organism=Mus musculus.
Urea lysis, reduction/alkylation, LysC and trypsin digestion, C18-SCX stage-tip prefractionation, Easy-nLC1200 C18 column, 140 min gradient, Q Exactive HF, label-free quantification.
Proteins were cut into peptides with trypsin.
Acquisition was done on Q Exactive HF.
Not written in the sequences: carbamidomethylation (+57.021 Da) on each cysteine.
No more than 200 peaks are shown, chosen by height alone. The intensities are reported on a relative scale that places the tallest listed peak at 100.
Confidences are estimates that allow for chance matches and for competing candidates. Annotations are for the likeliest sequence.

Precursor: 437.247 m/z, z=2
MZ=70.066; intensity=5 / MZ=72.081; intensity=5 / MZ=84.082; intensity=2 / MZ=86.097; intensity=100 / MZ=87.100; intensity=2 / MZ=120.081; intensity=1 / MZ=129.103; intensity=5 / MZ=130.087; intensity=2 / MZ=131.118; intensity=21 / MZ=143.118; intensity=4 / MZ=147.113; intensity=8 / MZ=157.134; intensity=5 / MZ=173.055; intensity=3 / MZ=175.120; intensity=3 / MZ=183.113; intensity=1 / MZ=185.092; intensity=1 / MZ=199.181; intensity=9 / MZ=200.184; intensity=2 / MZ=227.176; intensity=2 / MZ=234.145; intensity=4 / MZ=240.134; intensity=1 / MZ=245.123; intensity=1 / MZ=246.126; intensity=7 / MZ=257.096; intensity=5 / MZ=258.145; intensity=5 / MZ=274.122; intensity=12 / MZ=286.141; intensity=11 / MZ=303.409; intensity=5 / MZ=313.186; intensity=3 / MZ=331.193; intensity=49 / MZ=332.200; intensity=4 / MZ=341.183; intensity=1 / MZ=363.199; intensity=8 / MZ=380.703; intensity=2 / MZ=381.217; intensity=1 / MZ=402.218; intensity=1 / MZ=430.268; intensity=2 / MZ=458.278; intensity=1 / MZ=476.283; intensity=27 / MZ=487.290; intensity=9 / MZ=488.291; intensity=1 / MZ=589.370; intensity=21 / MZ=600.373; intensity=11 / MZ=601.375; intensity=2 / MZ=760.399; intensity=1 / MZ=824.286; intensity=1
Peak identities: {"147.113": "y1 +K", "234.145": "y2 +S", "331.193": "y3 +P", "430.268": "y4 +V", "487.290": "y5 +G", "600.373": "y6 +L", "760.399": "y7 +C", "380.703": "y7++", "274.122": "b2 +LC", "129.103": "y1-H2O", "130.087": "y1-NH3", "313.186": "y3-H2O", "246.126": "a2", "185.092": "int PS", "341.183": "int GVPS", "70.066": "imm. P", "72.081": "imm. V", "84.082": "imm. K-NH3", "86.097": "imm. L/I", "87.100": "imm. L/I M+1", "332.200": "y3 M+1", "488.291": "y5 M+1", "601.375": "y6 M+1"}
ID: LCLGVPSK, very strong
Elemental formula: C38H68N10O11S | Source protein: Macrophage mannose receptor 1 (Mrc1, Q61830) | Measured neutral mass: 872.479 Da